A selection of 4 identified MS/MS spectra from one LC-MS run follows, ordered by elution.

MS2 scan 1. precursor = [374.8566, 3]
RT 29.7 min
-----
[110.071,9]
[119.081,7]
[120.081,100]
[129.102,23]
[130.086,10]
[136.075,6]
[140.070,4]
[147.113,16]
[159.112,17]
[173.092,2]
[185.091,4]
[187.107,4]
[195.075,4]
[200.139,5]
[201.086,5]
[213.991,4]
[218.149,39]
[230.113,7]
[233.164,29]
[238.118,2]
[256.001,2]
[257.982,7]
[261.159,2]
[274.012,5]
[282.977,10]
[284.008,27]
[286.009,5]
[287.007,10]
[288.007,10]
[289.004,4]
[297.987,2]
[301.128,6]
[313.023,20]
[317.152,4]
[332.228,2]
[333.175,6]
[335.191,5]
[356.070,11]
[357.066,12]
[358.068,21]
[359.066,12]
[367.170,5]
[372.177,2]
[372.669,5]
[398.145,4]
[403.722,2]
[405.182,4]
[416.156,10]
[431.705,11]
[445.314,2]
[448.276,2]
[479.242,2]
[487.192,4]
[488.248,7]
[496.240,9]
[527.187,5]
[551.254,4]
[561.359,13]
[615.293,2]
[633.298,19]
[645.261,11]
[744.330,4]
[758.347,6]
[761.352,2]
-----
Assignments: {"147.113": "y1", "218.149": "y2", "333.175": "y3", "496.240": "y4", "633.298": "y5", "317.152": "y5++", "761.352": "y6", "431.705": "y7++", "488.248": "y8++", "261.159": "b2", "129.102": "y1-H2O", "130.086": "y1-NH3", "200.139": "y2-H2O", "615.293": "y5-H2O", "744.330": "y6-NH3", "372.177": "y6-H2O++", "372.669": "y6-NH3++", "479.242": "y8-H2O++", "233.164": "a2", "230.113": "int(TQ)", "301.128": "int(HY)", "367.170": "int(TQH)", "416.156": "int(HYD)", "487.192": "int(HYDA)", "110.071": "H immonium", "120.081": "F immonium", "136.075": "Y immonium"}
Interpretation: FLTQHYDAK [firm, 99%]
Modifications: none
Share of listed intensity explained: 56%
Bond coverage: 8 of 8
Species: Homo sapiens

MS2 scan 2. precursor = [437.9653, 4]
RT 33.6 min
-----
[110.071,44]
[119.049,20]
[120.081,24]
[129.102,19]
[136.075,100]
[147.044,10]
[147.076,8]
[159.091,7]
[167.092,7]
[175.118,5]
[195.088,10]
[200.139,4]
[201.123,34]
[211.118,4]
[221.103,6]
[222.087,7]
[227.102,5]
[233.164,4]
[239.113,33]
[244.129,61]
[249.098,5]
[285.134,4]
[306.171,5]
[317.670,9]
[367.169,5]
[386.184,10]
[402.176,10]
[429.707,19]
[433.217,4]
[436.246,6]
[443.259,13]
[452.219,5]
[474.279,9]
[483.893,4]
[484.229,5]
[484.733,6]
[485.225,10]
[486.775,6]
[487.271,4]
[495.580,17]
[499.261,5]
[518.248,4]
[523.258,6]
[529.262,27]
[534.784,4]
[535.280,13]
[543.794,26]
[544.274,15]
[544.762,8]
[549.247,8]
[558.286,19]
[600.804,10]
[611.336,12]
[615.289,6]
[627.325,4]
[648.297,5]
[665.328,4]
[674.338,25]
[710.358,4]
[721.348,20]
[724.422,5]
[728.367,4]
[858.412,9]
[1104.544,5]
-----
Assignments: {"147.076": "y1", "244.129": "y2", "443.259": "y4", "558.286": "y5", "721.348": "y6", "858.412": "y7", "429.707": "y7++", "600.804": "y10++", "674.338": "y11++", "495.580": "y12+++", "529.262": "y13+++", "402.176": "b3", "549.247": "b4", "227.102": "y2-NH3", "484.733": "y8-H2O++", "485.225": "y8-NH3++", "665.328": "y11-H2O++", "200.139": "int(AK)", "211.118": "int(TH-CO)", "221.103": "int(TH-H2O)", "239.113": "int(TH)", "285.134": "int(HF)", "367.169": "int(TQH)", "386.184": "int(THF)", "499.261": "int(THFL)", "110.071": "H immonium", "120.081": "F immonium", "136.075": "Y immonium"}
Interpretation: YTHFLTQHYDAKPQ [firm, 99%]
Modifications: none
Share of listed intensity explained: 63%
Bond coverage: 10 of 13
Species: Homo sapiens

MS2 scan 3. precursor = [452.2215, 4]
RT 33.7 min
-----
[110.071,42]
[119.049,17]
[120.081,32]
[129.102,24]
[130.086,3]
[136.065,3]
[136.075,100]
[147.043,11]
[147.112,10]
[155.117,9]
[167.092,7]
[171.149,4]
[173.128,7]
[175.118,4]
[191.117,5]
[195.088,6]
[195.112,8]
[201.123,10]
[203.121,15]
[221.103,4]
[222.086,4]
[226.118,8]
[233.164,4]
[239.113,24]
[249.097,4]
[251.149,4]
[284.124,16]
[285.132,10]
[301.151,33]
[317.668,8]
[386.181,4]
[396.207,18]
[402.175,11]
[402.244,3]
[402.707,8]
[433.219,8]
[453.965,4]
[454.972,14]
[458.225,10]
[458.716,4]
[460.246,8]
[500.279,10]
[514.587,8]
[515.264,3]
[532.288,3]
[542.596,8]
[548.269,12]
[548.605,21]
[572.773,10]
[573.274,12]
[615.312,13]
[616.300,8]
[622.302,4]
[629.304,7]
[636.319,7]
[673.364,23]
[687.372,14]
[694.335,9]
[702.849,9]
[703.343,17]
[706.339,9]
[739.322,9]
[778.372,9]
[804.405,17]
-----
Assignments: {"301.151": "y3", "500.279": "y5", "615.312": "y6", "778.372": "y7", "458.225": "y8++", "572.773": "y10++", "629.304": "y11++", "702.849": "y12++", "514.587": "y13+++", "548.269": "y14+++", "402.175": "b3", "284.124": "y3-NH3", "694.335": "y12-NH3++", "221.103": "int(TH-H2O)", "226.118": "int(PQ)", "239.113": "int(TH)", "285.132": "int(HF)", "386.181": "int(THF)", "110.071": "H immonium", "120.081": "F immonium", "136.075": "Y immonium", "548.605": "y14+++ M+1", "573.274": "y10++ M+1"}
Interpretation: YTHFLTQHYDAKPQG [firm, 99%]
Modifications: none
Share of listed intensity explained: 54%
Bond coverage: 10 of 14
Species: Homo sapiens

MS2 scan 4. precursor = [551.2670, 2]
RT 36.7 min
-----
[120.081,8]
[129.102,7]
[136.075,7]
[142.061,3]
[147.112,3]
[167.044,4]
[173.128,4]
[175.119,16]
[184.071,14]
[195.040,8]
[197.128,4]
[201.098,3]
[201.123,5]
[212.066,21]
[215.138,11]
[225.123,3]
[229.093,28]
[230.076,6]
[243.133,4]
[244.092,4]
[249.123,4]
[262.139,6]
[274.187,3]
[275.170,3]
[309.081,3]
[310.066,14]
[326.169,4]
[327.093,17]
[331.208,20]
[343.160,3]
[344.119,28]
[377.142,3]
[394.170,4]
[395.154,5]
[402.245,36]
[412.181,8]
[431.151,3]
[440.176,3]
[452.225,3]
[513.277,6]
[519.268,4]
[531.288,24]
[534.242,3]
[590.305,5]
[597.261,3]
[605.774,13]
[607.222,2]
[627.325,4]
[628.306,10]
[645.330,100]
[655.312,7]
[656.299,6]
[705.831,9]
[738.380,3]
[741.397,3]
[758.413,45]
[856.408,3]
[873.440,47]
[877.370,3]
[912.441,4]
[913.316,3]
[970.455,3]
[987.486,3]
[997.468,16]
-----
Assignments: {"175.119": "y1", "274.187": "y2", "331.208": "y3", "402.245": "y4", "531.288": "y5", "645.330": "y6", "758.413": "y7", "873.440": "y8", "987.486": "y9", "229.093": "b2", "344.119": "b3", "513.277": "y5-H2O", "627.325": "y6-H2O", "628.306": "y6-NH3", "856.408": "y8-NH3", "970.455": "y9-NH3", "212.066": "b2-NH3", "327.093": "b3-NH3", "440.176": "b4-NH3", "201.098": "a2", "230.076": "int(ND)", "244.092": "int(NE)", "343.160": "int(NDI)"}
Interpretation: NNDINEAGVR [firm, 99%]
Modifications: none
Share of listed intensity explained: 66%
Bond coverage: 9 of 9
Species: Homo sapiens

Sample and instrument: Source organism: Homo sapiens. Fragmentation technique: HCD.